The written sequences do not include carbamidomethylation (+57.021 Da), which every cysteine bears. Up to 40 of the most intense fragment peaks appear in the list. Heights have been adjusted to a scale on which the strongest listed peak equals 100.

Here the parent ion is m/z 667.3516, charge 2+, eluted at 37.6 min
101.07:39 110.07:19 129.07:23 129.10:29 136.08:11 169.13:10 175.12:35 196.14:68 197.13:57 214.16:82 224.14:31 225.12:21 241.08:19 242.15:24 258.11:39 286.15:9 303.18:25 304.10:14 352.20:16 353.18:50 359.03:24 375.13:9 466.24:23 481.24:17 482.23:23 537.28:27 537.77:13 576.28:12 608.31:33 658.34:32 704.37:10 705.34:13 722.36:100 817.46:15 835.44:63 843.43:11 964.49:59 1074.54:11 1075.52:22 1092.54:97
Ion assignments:
- y1, 175.12
- y2, 303.18
- y3, 466.24
- y4, 537.28
- y5, 608.31
- y6, 722.36
- y7, 835.44
- y8, 964.49
- y9, 1092.54
- b2, 242.15
- y2-NH3, 286.15
- y9-H2O, 1074.54
- y9-NH3, 1075.52
- y9-H2O++, 537.77
- b2-H2O, 224.14
- b2-NH3, 225.12
- b3-H2O, 352.20
- b3-NH3, 353.18
- b4-H2O, 481.24
- b4-NH3, 482.23
- a1, 101.07
- a2, 214.16
- parent-H2O++, 658.34
- int QE, 258.11
- imm. Y, 136.08
Leading candidate: QIQEINAAYQR
Probability correct: 0.90
Monoisotopic mass: 1332.6786 Da; Mass error: +7.5 ppm; Explained intensity: 73%; Organism: Dreissena polymorpha; Order not shown by the fragments: Q1-I2

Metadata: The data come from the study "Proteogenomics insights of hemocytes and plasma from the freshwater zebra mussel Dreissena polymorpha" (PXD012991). Sampled organism(s): Dreissena polymorpha. Protein cleavage by trypsin. The spectra were recorded on Q Exactive.